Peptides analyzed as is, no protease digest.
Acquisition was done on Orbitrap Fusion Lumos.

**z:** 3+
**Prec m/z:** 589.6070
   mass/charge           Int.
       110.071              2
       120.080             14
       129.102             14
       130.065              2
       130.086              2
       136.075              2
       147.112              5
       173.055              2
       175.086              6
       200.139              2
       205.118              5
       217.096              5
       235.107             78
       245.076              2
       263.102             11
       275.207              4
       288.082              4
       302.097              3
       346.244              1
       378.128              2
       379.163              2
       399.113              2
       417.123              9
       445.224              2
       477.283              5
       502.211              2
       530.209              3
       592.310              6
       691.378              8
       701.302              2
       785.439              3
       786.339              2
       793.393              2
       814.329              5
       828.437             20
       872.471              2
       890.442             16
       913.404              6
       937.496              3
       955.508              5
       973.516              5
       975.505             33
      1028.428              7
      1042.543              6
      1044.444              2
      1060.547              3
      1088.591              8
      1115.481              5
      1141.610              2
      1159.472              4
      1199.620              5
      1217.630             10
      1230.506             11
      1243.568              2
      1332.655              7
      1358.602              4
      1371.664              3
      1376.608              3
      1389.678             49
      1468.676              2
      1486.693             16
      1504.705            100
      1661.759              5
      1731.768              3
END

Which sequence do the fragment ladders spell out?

The precursor ion at m/z 589.6070 carries charge 3+, so its neutral mass is 1765.799 Da.

The y ladder begins at 19.018 (water plus a proton) and is read from the C-terminus:
y1 147.112: +128.094 = K
y2 275.207: +128.095 = K
y3 346.244: +71.037 = A
y4 477.283: +131.039 = M
y5 592.310: +115.027 = D
y6 691.378: +99.068 = V
y7 828.437: +137.059 = H
y8 975.505: +147.068 = F
y9 1088.591: +113.086 = L/I
y10 1217.630: +129.039 = E
y11 1332.655: +115.025 = D
y12 1389.678: +57.023 = G
y13 1504.705: +115.027 = D
Difference between MH+ and the last y ion: 262.10 = possibly D + F

b-ion ladder, read starting at the N-terminus, from a single proton (1.007):
b2 263.102: +262.095 = possibly D + F, or M + M
b3 378.128: +115.026 = D

So far the sequence reads <gap 262.095>DGDELFHVDMAKK, with masses in place of the unread parts. L is written for L/I.

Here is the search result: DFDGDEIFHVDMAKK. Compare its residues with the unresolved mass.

262.095: DF, 262.095 by calculation
Its calculated mass is 1765.798 Da, and the precursor gives 1765.799.

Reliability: very high, 99%
Fragment assignments: imm. H (110.07); imm. F (120.08); y1-18 (129.10); y1-17 (130.09); y1 (147.11); DG internal (173.06); AK internal (200.14); a2 (235.11); DE internal (245.08); b2 (263.10); y2 (275.21); DGD internal (288.08); GDE internal (302.10); y3 (346.24); b3 (378.13); DGDE internal (417.12); y4 (477.28); y5 (592.31); y6 (691.38); y7 (828.44); y8 (975.51); y9 (1088.59); y10-18 (1199.62); y10 (1217.63); y11 (1332.66); y12-18 (1371.66); y12 (1389.68); y13-18 (1486.69); y13 (1504.71)